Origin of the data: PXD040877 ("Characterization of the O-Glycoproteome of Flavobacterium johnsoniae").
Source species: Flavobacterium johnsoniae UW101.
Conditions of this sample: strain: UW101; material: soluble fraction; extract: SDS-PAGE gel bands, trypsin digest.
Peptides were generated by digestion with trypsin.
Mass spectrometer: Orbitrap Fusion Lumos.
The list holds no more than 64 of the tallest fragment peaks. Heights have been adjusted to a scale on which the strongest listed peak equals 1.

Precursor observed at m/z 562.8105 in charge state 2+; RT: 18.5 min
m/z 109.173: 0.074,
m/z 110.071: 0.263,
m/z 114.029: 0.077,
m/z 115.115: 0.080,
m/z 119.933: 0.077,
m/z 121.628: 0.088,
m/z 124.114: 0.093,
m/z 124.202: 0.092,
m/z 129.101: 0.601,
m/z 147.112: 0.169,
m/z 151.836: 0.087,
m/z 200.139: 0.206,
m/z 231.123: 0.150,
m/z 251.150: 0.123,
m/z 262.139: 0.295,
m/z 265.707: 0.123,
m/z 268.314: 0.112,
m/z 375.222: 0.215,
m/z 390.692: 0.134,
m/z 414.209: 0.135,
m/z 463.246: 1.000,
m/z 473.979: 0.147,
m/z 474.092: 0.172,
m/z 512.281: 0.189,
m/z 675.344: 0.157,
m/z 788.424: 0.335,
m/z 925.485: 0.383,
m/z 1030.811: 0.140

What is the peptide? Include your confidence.
AKHLYHLDK, probability 0.99

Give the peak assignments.
- y7++, 463.246
- y1-H2O, 129.101
- y7, 925.485
- y6, 788.424
- y2, 262.139
- imm. H, 110.071
- y3, 375.222
- b2, 200.139
- y4, 512.281
- y1, 147.112
- y5, 675.344
- internal HLY, 414.209
- internal HL, 251.150

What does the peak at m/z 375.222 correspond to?
m/z 375.222 represents y3, namely the last 3 residues (LDK), charge 1+.

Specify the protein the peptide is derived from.
Exporter of the RND superfamily-like protein (Fjoh_0581, A5FME4), residues 387 to 395.

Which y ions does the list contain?
y1, y2, y3, y4, y5, y6 and y7.